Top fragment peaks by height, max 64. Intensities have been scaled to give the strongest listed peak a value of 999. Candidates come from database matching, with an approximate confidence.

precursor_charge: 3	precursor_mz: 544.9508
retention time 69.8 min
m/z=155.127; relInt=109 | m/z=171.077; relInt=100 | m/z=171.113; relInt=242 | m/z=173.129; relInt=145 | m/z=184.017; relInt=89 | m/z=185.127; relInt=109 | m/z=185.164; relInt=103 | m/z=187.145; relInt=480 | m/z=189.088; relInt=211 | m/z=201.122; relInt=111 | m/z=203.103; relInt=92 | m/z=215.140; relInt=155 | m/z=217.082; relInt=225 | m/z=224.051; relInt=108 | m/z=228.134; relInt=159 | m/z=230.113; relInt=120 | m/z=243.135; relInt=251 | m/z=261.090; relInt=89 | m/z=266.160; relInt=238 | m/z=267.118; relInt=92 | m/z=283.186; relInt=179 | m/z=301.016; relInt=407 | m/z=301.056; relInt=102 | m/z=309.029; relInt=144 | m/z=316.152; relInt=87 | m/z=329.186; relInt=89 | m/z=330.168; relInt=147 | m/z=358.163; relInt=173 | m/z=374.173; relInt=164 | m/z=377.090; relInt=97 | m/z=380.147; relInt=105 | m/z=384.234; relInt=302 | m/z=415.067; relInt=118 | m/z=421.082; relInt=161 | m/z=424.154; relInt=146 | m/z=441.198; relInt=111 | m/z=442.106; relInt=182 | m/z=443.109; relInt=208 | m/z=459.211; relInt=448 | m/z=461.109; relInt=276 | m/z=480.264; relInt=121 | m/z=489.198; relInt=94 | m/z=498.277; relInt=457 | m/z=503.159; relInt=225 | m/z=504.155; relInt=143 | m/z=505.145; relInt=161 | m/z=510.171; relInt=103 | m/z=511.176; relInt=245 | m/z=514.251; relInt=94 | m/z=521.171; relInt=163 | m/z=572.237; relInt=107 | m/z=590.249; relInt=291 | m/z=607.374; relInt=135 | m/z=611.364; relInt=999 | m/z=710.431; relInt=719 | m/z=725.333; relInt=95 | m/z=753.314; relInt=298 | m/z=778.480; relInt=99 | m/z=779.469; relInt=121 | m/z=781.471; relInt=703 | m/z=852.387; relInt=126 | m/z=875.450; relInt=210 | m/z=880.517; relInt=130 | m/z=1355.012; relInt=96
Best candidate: TDLEMYVAVLNTQK[Label:13C(6)15N(2)]
Conf.: very high
Theoretical neutral mass: 1631.8320 Da | Share of listed intensity explained: 57% | Cleavages seen: 12 of 13 | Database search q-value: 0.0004 | Protein: Rab GTPase-binding effector protein 1 (RABEP1, Q15276) | Protein positions: 232-245 | Organism: Homo sapiens | Neutral mass: 1631.831 Da | Stretches of unproven order: T1-D2
Ion assignments: y1 at 155.127, y2 at 283.186, y3 at 384.234, y4 at 498.277, y5 at 611.364, y6 at 710.431, y7 at 781.471, b2 at 217.082, b3 at 330.168, b4 at 459.211, b5 at 590.249, b6 at 753.314, b7 at 852.387, y2-NH3 at 266.160, y4-H2O at 480.264, b4-H2O at 441.198, b5-H2O at 572.237, a2 at 189.088, internal VA at 171.113, internal LE-CO at 215.140, internal LN at 228.134, internal TQ at 230.113, internal LE at 243.135, internal EM at 261.090, internal DLE at 358.163, internal LEM at 374.173, internal EMY at 424.154

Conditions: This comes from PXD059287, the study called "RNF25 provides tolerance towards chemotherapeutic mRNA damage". The sample was prepared from Homo sapiens. Sample details: strain: HAP1; material: cells; dose: 5 µM; time: 4 hours; extract: diGly (ubiquitin remnant) peptide enrichment. The protein sample was treated with trypsin for digestion. Note that the data were acquired on Q Exactive Plus with HCD fragmentation.